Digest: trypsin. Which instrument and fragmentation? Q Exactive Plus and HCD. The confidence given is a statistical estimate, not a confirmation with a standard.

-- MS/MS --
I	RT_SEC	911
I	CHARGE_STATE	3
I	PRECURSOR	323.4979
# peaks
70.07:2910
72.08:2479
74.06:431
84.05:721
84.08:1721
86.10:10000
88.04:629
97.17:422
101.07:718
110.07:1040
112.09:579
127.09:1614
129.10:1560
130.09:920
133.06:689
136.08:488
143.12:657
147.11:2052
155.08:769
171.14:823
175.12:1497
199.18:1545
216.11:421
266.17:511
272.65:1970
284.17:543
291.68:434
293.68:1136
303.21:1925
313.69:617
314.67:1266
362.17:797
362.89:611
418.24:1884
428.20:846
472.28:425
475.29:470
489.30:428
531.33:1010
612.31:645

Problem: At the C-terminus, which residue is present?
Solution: Lysine, written K.

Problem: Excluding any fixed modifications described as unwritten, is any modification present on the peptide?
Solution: No.

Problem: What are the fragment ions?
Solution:
y1 +K 147.11
y1 2+ 74.06
y2 +H 284.17
y5 +DNV 612.31
y7 2+ +DQ 428.20
y1-H2O 129.10
y1-NH3 130.09
y6-NH3 2+ 362.17
immonium V 72.08
immonium Q-NH3 84.05
immonium K-NH3 84.08
immonium L/I 86.10
immonium D 88.04
immonium Q 101.07
immonium H 110.07

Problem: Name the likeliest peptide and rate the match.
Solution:
1. LDQDNVHK, 0.99

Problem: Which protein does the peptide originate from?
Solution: GST-containing FLYWCH zinc-finger protein (gfzf, Q6NP69), residues 449 to 456.

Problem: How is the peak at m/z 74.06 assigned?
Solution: Assignment for m/z 74.06: y1 2+, i.e. the last residue (K), charge 2+.

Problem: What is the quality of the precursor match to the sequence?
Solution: Computed m/z 323.4980, giving -0.5 ppm error.